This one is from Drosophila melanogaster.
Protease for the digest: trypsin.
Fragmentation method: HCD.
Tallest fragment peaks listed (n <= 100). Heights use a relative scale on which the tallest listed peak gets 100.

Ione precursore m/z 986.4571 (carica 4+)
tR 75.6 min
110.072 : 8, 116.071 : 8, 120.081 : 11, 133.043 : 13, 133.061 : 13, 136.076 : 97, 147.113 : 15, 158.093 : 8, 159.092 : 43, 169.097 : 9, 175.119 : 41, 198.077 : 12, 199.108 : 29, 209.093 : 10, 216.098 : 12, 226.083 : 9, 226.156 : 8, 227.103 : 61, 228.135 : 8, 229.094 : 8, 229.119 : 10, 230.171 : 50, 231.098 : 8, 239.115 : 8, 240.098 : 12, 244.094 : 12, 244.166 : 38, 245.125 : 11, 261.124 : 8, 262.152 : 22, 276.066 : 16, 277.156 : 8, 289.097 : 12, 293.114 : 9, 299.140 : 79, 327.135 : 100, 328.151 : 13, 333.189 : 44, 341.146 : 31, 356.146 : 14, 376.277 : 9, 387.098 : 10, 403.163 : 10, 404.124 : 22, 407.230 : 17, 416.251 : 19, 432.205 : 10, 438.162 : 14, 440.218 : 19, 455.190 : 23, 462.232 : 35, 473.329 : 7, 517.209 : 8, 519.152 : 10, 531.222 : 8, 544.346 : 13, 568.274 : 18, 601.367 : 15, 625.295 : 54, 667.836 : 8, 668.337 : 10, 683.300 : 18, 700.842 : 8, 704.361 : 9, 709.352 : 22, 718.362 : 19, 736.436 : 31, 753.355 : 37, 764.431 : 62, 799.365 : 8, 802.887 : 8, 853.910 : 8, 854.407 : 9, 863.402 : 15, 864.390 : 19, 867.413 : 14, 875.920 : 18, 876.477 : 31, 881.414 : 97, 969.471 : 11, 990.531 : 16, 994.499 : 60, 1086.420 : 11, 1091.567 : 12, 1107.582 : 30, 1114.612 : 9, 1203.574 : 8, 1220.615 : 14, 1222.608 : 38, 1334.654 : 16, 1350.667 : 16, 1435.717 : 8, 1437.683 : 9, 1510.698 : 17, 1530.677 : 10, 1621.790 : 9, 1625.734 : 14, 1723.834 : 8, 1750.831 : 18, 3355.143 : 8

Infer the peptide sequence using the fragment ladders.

Precursor m/z 986.4571 at 4+ works out to 3941.799 Da neutral mass.

y series read C-terminus first; origin at water plus a proton (19.018):
y1 175.119: +156.101 = R
y2 262.152: +87.033 = S
y3 333.189: +71.037 = A
y4 462.232: +129.043 = E
y5 625.295: +163.063 = Y
y6 753.355: +128.060 = Q
y7 881.414: +128.059 = Q
y8 994.499: +113.085 = L/I
y9 1107.582: +113.083 = L/I
y10 1222.608: +115.026 = D
y11 1350.667: +128.059 = Q
y12 1510.698: +160.031 = C(+57.02)
y13 1625.734: +115.036 = D
MH+ minus the last y ion: 2317.07 = an unread stretch

With a proton (1.007) as the starting point, the b ladder from the N-terminus reads:
b2 544.346: +543.339 = a gap consistent with K(+229.16) + W
b3 601.367: +57.021 = G
b4 764.431: +163.064 = Y
b6 990.531: +226.100 = a gap consistent with E + P
b7 1091.567: +101.036 = T
b8 1220.615: +129.048 = E
b9 1334.654: +114.039 = N
b10 1435.717: +101.063 = T
b11 1621.790: +186.073 = W
b12 1750.831: +129.041 = E

Across the two ladders, b 1750.831 to the complement of y 1625.734: 567.25 = an unread stretch

Sequence with mass gaps: [543.339 Da]GY[226.100 Da]TENTWE[567.25 Da]DC[Carbamidomethyl]QDLLQQYEASR. L = Leu or Ile.

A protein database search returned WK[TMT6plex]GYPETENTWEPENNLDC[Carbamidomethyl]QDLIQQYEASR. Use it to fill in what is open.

The gap of 543.339 is WK[TMT6plex], calculated 543.337.
The gap of 226.100 is PE, calculated 226.095.
The gap of 567.25 is PENNL, calculated 567.265.
The peptide's calculated mass is 3941.801 Da.

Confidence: 0.98
Marked peaks: 133.043 -> immonium C(cam), 136.076 -> immonium Y, 158.093 -> y1-NH3, 159.092 -> immonium W, 175.119 -> y1, 199.108 -> PE-CO internal, 209.093 -> PE-H2O internal, 216.098 -> NT internal, 226.083 -> EN-H2O internal, 227.103 -> PE internal, 228.135 -> NL internal, 229.094 -> NN internal, 229.119 -> LD internal, 230.171 -> intact tag, 231.098 -> ET internal, 244.094 -> EN internal, 245.125 -> y2-NH3, 261.124 -> YP internal, 262.152 -> y2, 276.066 -> DC[Carbamidomethyl] internal, 289.097 -> C[Carbamidomethyl]Q internal, 293.114 -> YE internal, 328.151 -> PET internal, 333.189 -> y3, 341.146 -> PEN internal, 356.146 -> EPE internal, 404.124 -> DC[Carbamidomethyl]Q internal, 432.205 -> y7-H2O^2+, 455.190 -> PENN internal, 462.232 -> y4, 517.209 -> LDC[Carbamidomethyl]Q internal, 519.152 -> DC[Carbamidomethyl]QD internal, 531.222 -> ENTW internal, 544.346 -> b2, 568.274 -> PENNL internal, 601.367 -> b3, 625.295 -> y5, 667.836 -> b9^2+, 668.337 -> b9^2+ iso1, 683.300 -> PENNLD internal, 709.352 -> b10-H2O^2+, 718.362 -> b10^2+, 736.436 -> a4, 753.355 -> y6, 764.431 -> b4, 802.887 -> b11-NH3^2+, 863.402 -> y7-H2O, 864.390 -> y7-NH3, 867.413 -> b12-NH3^2+, 875.920 -> b12^2+, 881.414 -> y7, 990.531 -> b6, 994.499 -> y8, 1091.567 -> b7, 1107.582 -> y9, 1220.615 -> b8, 1222.608 -> y10, 1334.654 -> b9, 1350.667 -> y11, 1435.717 -> b10, 1510.698 -> y12, 1621.790 -> b11, 1625.734 -> y13, 1750.831 -> b12